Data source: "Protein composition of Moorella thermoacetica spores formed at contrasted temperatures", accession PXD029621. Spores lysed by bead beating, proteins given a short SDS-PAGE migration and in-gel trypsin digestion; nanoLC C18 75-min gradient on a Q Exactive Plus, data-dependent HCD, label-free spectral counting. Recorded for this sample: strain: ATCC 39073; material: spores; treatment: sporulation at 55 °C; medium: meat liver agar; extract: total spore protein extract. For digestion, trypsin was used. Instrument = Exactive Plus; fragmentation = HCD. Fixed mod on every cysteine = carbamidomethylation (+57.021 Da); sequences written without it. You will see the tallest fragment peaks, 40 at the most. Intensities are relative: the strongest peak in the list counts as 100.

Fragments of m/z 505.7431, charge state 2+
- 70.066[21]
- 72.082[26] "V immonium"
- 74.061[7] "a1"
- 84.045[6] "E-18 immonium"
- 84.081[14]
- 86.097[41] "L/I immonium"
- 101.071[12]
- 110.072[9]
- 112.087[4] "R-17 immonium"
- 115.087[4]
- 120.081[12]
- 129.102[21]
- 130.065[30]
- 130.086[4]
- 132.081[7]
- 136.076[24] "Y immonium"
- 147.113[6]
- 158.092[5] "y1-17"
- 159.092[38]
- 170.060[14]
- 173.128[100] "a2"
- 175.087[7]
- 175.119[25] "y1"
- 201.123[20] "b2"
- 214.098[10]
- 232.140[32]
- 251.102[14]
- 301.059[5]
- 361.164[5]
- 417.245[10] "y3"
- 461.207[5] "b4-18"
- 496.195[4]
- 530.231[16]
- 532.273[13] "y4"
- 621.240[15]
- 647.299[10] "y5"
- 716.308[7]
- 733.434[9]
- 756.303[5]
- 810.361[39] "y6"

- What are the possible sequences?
  TVYDDLER
ID confidence: firm